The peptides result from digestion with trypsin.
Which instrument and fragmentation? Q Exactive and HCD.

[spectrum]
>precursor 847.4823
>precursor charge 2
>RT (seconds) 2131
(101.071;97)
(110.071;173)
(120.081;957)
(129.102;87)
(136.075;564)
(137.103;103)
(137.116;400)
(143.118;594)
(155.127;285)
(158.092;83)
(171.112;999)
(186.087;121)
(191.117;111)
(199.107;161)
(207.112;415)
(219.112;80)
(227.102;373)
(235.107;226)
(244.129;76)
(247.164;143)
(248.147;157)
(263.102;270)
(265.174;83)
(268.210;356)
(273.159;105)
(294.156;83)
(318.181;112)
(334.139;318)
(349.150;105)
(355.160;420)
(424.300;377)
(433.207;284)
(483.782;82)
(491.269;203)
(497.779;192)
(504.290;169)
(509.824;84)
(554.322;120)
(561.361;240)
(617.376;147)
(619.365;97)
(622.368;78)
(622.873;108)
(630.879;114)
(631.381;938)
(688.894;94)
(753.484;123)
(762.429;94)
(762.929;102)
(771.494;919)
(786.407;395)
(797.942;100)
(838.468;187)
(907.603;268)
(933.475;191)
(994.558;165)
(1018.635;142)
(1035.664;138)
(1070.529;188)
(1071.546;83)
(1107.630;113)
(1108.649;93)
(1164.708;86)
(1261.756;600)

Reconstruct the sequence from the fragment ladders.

Precursor neutral mass is 1692.950 Da (m/z 847.4823, charge state 2+).

y ladder from the C-terminus, baseline water + proton = 19.018:
y1 155.127: +136.109 = K(+8.01)
y2 268.210: +113.083 = L/I
y? 424.300: +156.090 = possibly R, or G + V (order not shown)
y? 561.361: +137.061 = H
y? 771.494: +210.133 = possibly L/I + P (order not shown)
y? 907.603: +136.109 = K(+8.01)
y? 1035.664: +128.061 = Q
y? 1164.708: +129.044 = E
y? 1261.756: +97.048 = P
From: last y ion; to: whole peptide (MH+); difference: 432.20 = an open gap

b series (read from the N-terminus; start 1.007, a proton):
b2 171.112: +170.105 = possibly A + V, or G + L/I (order not shown)
b3 318.181: +147.069 = F
b4 433.207: +115.026 = D

Together the steps give <170.105>FDPEQK[+8.0142]<210.133>H<156.090>LK[+8.0142], with each open stretch written as its mass. Any L could be I.

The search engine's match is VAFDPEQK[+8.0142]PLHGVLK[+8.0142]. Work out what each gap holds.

170.105 Da is VA, whose residues add up to 170.106.
210.133 Da is PL, whose residues add up to 210.137.
156.090 Da is GV, whose residues add up to 156.090.
Whole peptide: calculated 1692.953 Da, measured 1692.950.

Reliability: 99%
Labelled peaks: imm. Q (101.07), imm. H (110.07), imm. F (120.08), y1-H2O+ (137.12), a2+ (143.12), y1+ (155.13), b2+ (171.11), int(AF-CO) (191.12), int(PE-CO) (199.11), int(AF) (219.11), int(PE) (227.10), int(FD-CO) (235.11), int(FD) (263.10), int(QK[+8.0142]) (265.17), y2+ (268.21), int(HGV) (294.16), b3+ (318.18), int(AFD) (334.14), int(PEQ) (355.16), y4+ (424.30), b4+ (433.21), int(PEQK[+8.0142]) (491.27), int(PLHGV) (504.29), y9-NH3++ (509.82), y5+ (561.36), int(PLHGVL) (617.38), y11-NH3++ (622.87), y11++ (631.38), y12++ (688.89), y13++ (762.43), y13++ iso1 (762.93), y7+ (771.49), y14++ (797.94), precursor-H2O++ (838.47), y8+ (907.60), y9-NH3+ (1018.64), y9+ (1035.66), y10+ (1164.71), y11+ (1261.76)